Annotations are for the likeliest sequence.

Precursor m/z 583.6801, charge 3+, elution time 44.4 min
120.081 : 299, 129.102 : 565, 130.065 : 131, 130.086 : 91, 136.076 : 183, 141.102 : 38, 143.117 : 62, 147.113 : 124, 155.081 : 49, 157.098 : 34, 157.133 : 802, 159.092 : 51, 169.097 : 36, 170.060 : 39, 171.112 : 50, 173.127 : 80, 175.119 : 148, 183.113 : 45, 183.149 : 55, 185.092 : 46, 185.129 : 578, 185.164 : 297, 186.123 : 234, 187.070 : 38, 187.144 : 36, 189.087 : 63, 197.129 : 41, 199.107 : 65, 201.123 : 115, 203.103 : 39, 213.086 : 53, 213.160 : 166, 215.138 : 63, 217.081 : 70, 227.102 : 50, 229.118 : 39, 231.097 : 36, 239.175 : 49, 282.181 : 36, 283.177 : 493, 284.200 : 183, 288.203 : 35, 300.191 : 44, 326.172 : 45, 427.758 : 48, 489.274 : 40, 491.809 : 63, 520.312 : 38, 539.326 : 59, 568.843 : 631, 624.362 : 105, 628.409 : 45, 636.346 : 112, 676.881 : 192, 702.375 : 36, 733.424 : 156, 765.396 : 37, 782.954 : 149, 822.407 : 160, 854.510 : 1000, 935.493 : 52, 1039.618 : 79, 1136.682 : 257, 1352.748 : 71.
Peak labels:
m/z 175.119: y1 +R
m/z 288.203: y2 +L
m/z 628.409: y5 +VLQ
m/z 854.510: y7 +PE
m/z 427.758: y7 2+
m/z 491.809: y8 2+ +K
m/z 1039.618: y9 +G
m/z 520.312: y9 2+
m/z 1136.682: y10 +P
m/z 568.843: y10 2+
m/z 1352.748: y12 +SE
m/z 676.881: y12 2+
m/z 733.424: y13 2+ +I
m/z 782.954: y14 2+ +V
m/z 185.129: b2 +AI
m/z 284.200: b3 +V
m/z 624.362: y11-H2O 2+
m/z 157.133: a2
m/z 155.081: internal-PG
m/z 173.127: internal-IS-CO
m/z 183.113: internal-IS-H2O
m/z 185.164: internal-IV-CO
m/z 186.123: internal-GK
m/z 189.087: internal-SE-CO
m/z 199.107: internal-EP-CO
m/z 201.123: internal-IS
m/z 213.160: internal-IV
m/z 217.081: internal-SE
m/z 227.102: internal-EP
m/z 229.118: internal-EV
m/z 282.181: internal-VIS-H2O
m/z 283.177: internal-PGK
m/z 300.191: internal-VIS
m/z 326.172: internal-PEV
Proposed peptides:
1. AIVISEPGKPEVLQLR (prob. 99%)
Elemental formula: C79H137N21O23
Calculated monoisotopic mass: 1748.0196 Da
Precursor error: -0.7 ppm
Cleavages seen: 10 of 15
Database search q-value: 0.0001
Observed mass: 1748.018 Da
Residues the ladder does not order: A1-I2, S5-E6, P10-E11, V12-Q14

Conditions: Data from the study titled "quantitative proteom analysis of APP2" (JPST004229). The specimen is from Arabidopsis thaliana. Digestion protease: trypsin. Acquisition: HCD on Orbitrap Exploris 480.